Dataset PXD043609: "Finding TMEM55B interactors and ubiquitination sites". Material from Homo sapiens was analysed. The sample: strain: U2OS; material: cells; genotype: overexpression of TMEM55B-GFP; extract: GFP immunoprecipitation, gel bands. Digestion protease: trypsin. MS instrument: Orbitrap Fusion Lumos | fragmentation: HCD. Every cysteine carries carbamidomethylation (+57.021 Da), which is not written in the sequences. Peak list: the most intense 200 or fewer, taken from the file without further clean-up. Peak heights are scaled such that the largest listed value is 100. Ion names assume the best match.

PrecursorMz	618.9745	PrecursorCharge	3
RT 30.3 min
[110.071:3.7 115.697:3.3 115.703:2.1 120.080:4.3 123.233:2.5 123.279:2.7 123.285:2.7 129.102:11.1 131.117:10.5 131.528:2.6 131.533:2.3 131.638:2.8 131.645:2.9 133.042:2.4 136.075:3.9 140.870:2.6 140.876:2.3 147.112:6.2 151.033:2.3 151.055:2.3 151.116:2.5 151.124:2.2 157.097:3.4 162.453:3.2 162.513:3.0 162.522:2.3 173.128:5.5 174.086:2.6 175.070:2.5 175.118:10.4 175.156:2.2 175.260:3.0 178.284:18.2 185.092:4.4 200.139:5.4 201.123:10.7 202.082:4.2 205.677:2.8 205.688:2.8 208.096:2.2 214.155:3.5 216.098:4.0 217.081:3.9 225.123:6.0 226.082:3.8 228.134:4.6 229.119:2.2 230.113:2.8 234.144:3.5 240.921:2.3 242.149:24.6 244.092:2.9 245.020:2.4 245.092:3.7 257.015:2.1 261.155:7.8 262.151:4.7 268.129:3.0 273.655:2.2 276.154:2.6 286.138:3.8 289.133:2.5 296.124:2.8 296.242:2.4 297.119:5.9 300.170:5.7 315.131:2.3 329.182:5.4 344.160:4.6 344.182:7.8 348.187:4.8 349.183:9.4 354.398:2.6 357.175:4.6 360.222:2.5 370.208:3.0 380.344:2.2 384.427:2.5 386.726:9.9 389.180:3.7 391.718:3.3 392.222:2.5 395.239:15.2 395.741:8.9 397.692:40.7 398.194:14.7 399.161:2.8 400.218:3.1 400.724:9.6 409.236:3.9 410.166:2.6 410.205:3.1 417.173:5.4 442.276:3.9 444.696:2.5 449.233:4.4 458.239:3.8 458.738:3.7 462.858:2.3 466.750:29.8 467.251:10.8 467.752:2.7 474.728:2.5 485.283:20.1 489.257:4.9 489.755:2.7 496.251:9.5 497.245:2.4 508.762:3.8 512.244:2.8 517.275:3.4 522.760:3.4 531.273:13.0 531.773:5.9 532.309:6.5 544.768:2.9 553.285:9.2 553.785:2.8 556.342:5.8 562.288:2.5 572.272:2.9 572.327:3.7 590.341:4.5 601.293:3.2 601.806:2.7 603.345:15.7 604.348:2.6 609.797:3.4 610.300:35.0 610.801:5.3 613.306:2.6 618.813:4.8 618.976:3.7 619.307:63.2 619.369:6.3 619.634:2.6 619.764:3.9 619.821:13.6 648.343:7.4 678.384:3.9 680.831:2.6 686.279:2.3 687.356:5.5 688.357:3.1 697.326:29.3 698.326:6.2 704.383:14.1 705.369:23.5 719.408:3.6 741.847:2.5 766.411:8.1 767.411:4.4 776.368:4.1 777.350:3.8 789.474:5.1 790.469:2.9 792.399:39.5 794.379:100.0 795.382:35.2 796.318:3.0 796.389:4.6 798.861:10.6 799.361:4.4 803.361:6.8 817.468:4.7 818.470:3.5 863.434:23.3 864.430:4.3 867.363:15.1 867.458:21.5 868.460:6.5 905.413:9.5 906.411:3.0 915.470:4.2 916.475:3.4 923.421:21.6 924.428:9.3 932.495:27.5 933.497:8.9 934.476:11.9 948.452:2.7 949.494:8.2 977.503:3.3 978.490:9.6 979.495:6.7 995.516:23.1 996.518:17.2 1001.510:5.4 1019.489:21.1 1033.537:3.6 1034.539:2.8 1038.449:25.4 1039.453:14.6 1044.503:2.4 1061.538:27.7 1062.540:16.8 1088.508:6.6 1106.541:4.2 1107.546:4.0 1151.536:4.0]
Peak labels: 175.118 y1, 262.151 y2, 349.183 y3, 496.251 y4, 610.300 y5, 697.326 y6, 794.379 y7, 397.692 y7 2+, 923.421 y8, 1038.449 y9, 1151.536 y10, 590.341 b5, 704.383 b6, 817.468 b7, 409.236 b7 2+, 932.495 b8, 466.750 b8 2+, 1061.538 b9, 531.273 b9 2+, 776.368 y7-H2O, 777.350 y7-NH3, 389.180 y7-NH3 2+, 905.413 y8-H2O, 572.327 b5-H2O, 687.356 b6-NH3, 344.182 b6-NH3 2+, 400.724 b7-NH3 2+, 915.470 b8-NH3, 458.239 b8-NH3 2+, 1044.503 b9-NH3, 522.760 b9-NH3 2+, 789.474 a7, 1033.537 a9, 618.976 precursor 3+, 157.097 internal PS-CO, 174.086 internal SN-CO, 175.070 internal SS, 185.092 internal PS, 200.139 internal NL-CO, 201.123 internal LD-CO, 202.082 internal SN, 216.098 internal TN, 228.134 internal NL, 229.119 internal LD, 329.182 internal TNL, 120.080 imm F, 398.194 y7 2+ isotope, 458.738 b8-NH3 2+ isotope, 467.251 b8 2+ isotope, 467.752 b8 2+ 2nd isotope, 531.773 b9 2+ isotope, 688.357 b6-NH3 isotope, 698.326 y6 isotope, 795.382 y7 isotope, 796.389 y7 2nd isotope, 818.470 b7 isotope, 906.411 y8-H2O isotope, 916.475 b8-NH3 isotope, 924.428 y8 isotope, 933.497 b8 isotope, 1034.539 a9 isotope, 1039.453 y9 isotope, 1062.540 b9 isotope
Proposed sequence: RKGFTNLDEPSNFSSR [confident]
PTMs: none; Molecular formula: C79H123N25O27; Precursor error: -0.2 ppm; Share of listed intensity explained: 45%; Bonds covered: 11 of 15; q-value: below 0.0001; From protein: [F-actin]-monooxygenase MICAL2 (MICAL2, O94851); Species: Homo sapiens; Observed mass: 1853.902 Da; Residues the ladder does not order: R1-T5